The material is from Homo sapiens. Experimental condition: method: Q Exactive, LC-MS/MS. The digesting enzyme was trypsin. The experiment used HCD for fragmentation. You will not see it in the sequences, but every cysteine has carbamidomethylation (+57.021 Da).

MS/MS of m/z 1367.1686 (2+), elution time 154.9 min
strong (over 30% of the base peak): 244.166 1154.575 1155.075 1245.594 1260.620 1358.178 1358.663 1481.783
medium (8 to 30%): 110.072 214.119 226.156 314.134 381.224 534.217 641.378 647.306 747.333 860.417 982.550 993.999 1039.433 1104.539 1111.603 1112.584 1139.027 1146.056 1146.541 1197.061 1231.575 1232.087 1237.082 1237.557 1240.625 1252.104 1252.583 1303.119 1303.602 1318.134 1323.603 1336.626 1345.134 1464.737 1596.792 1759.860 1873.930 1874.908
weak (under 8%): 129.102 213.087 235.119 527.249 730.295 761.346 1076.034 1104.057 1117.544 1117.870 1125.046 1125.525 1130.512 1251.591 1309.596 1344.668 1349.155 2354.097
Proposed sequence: VNPDTGYINYDQLEENARLFHPK
Match confidence: near certain
Modifications: none
Monoisotopic mass: 2732.3194 Da
Bond coverage: 14 of 22
Species: Homo sapiens
Precursor neutral mass: 2732.323 Da
Assignments:
110.072	immonium H
129.102	y1-H2O
213.087	internal-PD
214.119	b2
226.156	y2-H2O
235.119	internal-HP
244.166	y2
314.134	internal-PDT
381.224	y3
527.249	b5
534.217	internal-PDTGY
641.378	y5
647.306	internal-PDTGYI
730.295	b7-NH3
747.333	b7
860.417	b8
982.550	y8
993.999	y16++
1104.057	y18++
1111.603	y9
1146.056	y19-NH3++
1154.575	y19++
1155.075	y19++ isotope
1237.082	b21-NH3++
1240.625	y10
1245.594	b21++
1251.591	y21-H2O++
1252.104	y21-NH3++
1260.620	y21++
1358.178	prec-H2O++
1358.663	prec-NH3++
1464.737	y12-NH3
1481.783	y12
1596.792	y13
1759.860	y14
1873.930	y15